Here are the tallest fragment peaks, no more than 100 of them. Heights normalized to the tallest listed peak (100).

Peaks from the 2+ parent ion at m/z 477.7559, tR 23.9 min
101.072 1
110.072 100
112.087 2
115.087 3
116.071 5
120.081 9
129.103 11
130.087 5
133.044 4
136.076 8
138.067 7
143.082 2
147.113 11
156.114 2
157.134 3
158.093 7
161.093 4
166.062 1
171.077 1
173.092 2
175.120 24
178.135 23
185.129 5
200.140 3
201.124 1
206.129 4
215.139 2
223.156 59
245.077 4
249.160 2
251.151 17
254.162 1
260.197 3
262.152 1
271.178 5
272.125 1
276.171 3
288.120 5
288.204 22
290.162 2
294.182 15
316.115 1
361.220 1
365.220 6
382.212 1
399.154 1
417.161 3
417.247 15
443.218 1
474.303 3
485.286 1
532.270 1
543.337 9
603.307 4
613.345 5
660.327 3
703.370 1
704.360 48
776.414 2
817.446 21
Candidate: HITADELR (confidence 99%)
Calculated mass: 953.4930 Da
Precursor mass error: +4.4 ppm
Explained intensity: 66%
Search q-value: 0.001
Protein: Alanine--tRNA ligase (alaS, A0AA87NP49)
Precursor neutral mass: 953.497 Da
Order not fixed by the main ion series: none
Labelled peaks: 110.072 Imm-H, 223.156 a2, 704.360 y6, 175.120 y1, 288.204 y2, 817.446 y7, 251.151 b2, 417.247 y3, 158.093 y1-NH3, 288.120 internal-TAD, 271.178 y2-NH3, 245.077 internal-DE, 603.307 y5, 417.161 internal-TADE, 112.087 Imm-R-NH3, 173.092 internal-TA, 215.139 internal-IT, 316.115 internal-ADE, 532.270 y4

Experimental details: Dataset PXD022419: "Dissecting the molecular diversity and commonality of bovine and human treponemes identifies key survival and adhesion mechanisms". Recorded for this sample: organism: Treponema sp. T19; material: cell pellet. Digested with trypsin. Which instrument? Q Exactive.